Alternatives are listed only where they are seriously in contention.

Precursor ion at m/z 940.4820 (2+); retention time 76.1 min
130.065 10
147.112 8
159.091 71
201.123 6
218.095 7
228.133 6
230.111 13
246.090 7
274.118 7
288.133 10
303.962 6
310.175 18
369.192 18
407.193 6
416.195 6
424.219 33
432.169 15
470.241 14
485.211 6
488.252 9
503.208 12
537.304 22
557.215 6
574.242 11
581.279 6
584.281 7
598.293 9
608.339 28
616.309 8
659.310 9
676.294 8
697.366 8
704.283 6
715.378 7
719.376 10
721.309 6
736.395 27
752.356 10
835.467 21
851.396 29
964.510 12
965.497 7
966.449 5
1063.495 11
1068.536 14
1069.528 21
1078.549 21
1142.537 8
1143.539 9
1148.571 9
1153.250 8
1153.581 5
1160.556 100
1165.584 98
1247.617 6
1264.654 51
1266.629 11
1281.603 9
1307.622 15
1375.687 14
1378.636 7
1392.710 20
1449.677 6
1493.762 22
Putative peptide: LSWTQVSNEVQALNYK 0.99
Modifications: none; Chemical formula: C84H130N22O27; Monoisotopic mass: 1878.9476 Da; Explained intensity: 60%; Bonds covered: 14 of 15; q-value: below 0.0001; From protein: Titin (Ttn, A2ASS6); Protein positions: 26636-26651; Taxon: Mus musculus; Neutral mass: 1878.949 Da
Peaks accounted for: y1+ = 147.112, y2+ = 310.175, y3+ = 424.219, y4+ = 537.304, y5+ = 608.339, y6+ = 736.395, y7+ = 835.467, y8+ = 964.510, y9+ = 1078.549, y10+ = 1165.584, y11+ = 1264.654, y12+ = 1392.710, y13+ = 1493.762, b2+ = 201.123, b4+ = 488.252, b5+ = 616.309, b6+ = 715.378, y3-NH3+ = 407.193, y6-NH3+ = 719.376, y11-NH3+ = 1247.617, y12-NH3+ = 1375.687, b3-H2O+ = 369.192, b4-H2O+ = 470.241, b5-H2O+ = 598.293, b6-H2O+ = 697.366, internal QV = 228.133, internal TQ = 230.111, internal SW = 274.118, internal WT = 288.133, internal WTQ = 416.195, W immonium = 159.091
Apparently also in the isolation window: NMWAAFPPDVGGNVDYK [z=2] - b2+ = 246.090, b3+ = 432.169, b4+ = 503.208, b5+ = 574.242, b6+ = 721.309, y7+ = 752.356, y9+ = 966.449, y11+ = 1160.556, y12+ = 1307.622

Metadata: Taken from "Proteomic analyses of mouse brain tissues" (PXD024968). The biological source of the sample is Mus musculus. Proteins were cut into peptides with trypsin. Instrument: Q Exactive HF (fragmentation by HCD).